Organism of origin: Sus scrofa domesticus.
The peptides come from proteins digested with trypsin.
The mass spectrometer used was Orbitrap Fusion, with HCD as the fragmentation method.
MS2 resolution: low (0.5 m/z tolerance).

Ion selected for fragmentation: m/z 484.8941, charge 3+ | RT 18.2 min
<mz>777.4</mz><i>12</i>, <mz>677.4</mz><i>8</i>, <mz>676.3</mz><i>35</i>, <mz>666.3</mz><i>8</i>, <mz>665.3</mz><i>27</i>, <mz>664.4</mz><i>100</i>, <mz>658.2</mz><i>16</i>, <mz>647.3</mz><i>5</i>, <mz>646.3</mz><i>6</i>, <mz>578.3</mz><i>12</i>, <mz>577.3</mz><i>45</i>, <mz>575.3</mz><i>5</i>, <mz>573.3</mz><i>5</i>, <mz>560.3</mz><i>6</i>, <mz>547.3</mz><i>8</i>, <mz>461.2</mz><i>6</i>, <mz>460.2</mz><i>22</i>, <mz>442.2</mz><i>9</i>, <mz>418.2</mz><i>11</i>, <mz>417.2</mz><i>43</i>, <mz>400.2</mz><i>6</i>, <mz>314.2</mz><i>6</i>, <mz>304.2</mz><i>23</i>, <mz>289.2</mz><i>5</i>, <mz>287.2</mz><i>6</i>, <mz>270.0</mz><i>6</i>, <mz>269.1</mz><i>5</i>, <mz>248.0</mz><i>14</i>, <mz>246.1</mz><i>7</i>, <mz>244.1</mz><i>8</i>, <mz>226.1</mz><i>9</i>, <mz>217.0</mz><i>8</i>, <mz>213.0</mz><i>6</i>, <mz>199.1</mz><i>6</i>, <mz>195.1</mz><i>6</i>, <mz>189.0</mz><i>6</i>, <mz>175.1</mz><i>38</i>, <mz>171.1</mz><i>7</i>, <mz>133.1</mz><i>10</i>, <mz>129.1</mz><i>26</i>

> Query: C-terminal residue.
Arginine [R].

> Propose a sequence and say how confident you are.
TDKDSEISC[Carbamidomethyl]LER
Confidence in the match: 0.99
Next best: -

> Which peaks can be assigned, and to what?
175.1: y1 | 189.0: a2 | 199.1: b2-H2O | 217.0: b2 | 287.2: y2-NH3 | 289.2: y4++ | 304.2: y2 | 400.2: y3-NH3 | 417.2: y3 | 418.2: y3 isotope | 442.2: b4-H2O | 460.2: b4 | 461.2: b4 isotope | 547.3: b5 | 560.3: y4-NH3 | 575.3: b10++ | 577.3: y4 | 578.3: y4 isotope | 646.3: y5-H2O | 658.2: b6-H2O | 664.4: y5 | 665.3: y5 isotope | 676.3: y11++ or b6 | 777.4: y6